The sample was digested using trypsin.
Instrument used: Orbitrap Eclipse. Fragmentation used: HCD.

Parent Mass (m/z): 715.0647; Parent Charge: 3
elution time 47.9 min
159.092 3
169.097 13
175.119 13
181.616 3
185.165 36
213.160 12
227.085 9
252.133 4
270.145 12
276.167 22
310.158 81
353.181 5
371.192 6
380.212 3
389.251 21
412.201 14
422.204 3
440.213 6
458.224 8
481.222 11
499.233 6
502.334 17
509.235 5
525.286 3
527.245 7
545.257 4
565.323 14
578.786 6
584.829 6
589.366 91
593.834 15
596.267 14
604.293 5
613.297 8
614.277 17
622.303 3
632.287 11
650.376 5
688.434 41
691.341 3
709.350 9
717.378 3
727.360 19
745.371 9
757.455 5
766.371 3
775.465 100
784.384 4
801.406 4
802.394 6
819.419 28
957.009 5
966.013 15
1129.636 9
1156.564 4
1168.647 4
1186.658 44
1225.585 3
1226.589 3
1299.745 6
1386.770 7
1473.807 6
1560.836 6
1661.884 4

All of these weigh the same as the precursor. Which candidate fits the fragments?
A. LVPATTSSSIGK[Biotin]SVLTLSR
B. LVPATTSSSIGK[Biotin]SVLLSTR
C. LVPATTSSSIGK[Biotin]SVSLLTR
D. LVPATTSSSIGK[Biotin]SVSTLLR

C fits best.

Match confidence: 90%
Annotated peaks: {"y7": 775.465, "y5": 589.366, "y9": 1186.658, "y6": 688.434, "a2": 185.165, "y2": 276.167, "y3": 389.251, "y4": 502.334, "y17^2+": 966.013, "y9^2+": 593.834, "y8^2+": 565.323, "GK[Biotin] internal": 412.201, "y1": 175.119, "PA internal": 169.097, "PAT internal": 270.145, "b2": 213.160, "GK[Biotin]S-18 internal": 481.222, "y8": 1129.636, "PATTS internal": 458.224, "y11": 1386.770, "y12": 1473.807, "PATT internal": 371.192, "y13": 1560.836, "y10": 1299.745, "GK[Biotin]S internal": 499.233, "y9-18^2+": 584.829, "y10^2+": 650.376, "y7-18": 757.455, "y17-18^2+": 957.009, "PATTSS internal": 545.257, "PAT-18 internal": 252.133, "y9-18": 1168.647, "y14": 1661.884, "IGK[Biotin] internal": 525.286}